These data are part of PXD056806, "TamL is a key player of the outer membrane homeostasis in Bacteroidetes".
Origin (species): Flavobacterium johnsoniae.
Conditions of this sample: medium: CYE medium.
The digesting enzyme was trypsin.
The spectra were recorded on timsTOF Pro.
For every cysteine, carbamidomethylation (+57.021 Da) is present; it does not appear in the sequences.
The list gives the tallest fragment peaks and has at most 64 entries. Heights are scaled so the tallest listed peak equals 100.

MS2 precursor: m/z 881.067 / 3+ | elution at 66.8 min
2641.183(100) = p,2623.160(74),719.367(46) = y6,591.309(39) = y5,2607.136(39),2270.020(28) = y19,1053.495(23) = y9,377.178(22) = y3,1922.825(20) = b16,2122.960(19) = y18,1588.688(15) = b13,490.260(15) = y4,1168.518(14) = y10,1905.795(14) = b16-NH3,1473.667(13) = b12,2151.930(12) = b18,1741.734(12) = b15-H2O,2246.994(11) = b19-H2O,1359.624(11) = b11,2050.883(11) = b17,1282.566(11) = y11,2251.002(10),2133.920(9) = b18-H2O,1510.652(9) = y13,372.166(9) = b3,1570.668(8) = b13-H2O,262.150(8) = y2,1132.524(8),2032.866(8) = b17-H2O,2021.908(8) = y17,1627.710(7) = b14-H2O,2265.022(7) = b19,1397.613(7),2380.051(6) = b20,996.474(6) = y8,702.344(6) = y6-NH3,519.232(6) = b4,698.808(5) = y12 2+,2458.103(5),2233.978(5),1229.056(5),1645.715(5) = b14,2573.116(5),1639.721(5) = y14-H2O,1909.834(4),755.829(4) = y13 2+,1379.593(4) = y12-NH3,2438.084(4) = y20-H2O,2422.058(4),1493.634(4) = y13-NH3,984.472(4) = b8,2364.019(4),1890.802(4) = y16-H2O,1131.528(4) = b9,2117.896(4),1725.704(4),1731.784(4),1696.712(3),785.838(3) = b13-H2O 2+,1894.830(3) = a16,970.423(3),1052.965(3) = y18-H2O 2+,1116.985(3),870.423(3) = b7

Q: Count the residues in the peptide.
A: The peptide has 22 residues.

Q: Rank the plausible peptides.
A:
1) ANWFTLHNFNNNDGNYQTIDSR, 99%

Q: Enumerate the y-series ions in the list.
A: y2, y3, y4, y5, y6, y8, y9, y10, y11, y12, y13, y17, y18 and y19.

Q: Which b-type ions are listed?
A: b3, b4, b7, b8, b9, b11, b12, b13, b14, b16, b17, b18, b19 and b20.

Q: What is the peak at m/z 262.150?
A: m/z 262.150 is y2: the last 2 residues (SR), charge 1+.

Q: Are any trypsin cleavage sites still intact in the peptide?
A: It has none.